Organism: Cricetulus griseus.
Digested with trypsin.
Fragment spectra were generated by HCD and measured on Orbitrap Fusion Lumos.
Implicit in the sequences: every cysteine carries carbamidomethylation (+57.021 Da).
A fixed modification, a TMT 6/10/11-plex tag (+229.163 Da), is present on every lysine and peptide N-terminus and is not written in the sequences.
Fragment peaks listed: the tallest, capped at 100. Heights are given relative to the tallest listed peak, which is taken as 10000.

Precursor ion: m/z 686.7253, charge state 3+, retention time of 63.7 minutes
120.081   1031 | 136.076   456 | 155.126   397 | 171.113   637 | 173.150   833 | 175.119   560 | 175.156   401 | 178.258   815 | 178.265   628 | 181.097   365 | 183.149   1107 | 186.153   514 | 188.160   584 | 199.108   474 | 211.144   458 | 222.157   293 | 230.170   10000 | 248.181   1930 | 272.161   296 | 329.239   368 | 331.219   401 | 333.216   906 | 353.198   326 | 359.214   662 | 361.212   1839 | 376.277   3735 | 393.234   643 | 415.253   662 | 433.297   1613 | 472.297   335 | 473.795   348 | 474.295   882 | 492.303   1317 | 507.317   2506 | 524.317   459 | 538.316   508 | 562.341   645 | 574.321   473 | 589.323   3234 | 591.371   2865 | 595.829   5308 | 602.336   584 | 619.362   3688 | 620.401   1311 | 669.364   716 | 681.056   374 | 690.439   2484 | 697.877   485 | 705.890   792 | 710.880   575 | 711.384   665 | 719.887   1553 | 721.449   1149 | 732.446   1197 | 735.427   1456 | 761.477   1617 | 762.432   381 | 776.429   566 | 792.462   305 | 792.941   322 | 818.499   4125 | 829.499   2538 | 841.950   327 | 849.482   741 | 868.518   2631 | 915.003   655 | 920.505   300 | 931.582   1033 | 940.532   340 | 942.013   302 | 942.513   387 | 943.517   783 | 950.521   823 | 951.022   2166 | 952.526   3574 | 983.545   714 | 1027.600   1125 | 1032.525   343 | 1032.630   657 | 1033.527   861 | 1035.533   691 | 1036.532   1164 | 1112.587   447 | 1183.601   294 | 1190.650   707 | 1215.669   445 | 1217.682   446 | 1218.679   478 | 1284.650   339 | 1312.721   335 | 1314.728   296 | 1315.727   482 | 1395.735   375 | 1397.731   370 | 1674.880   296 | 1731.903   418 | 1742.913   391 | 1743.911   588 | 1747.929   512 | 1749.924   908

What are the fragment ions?
- y1 +K, 376.28
- y2 +M, 507.32
- y3 +I, 620.40
- y4 +T, 721.45
- y5 +F, 868.52
- y6 +D, 983.55
- y7 +E, 1112.59
- y8++ +K, 735.43
- y9++ +D, 792.94
- y10++ +L, 849.48
- b1 +M, 361.21
- b2 +L, 474.30
- b3 +D, 589.32
- b4++ +K, 473.80
- b5++ +E, 538.32
- b6 +D, 1190.65
- b6++, 595.83
- b7++ +F, 669.36
- b8++ +T, 719.89
- b9++ +I, 776.43
- b10++ +M, 841.95
- b8-H2O++, 710.88
- a1, 333.22
- p-NH3+++, 681.06
- int. DKE, 602.34
- F immonium, 120.08
- cleaved tag, 230.17
- b8-H2O++ isotope, 711.38

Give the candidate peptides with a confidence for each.
MLDKEDFTIMK - confident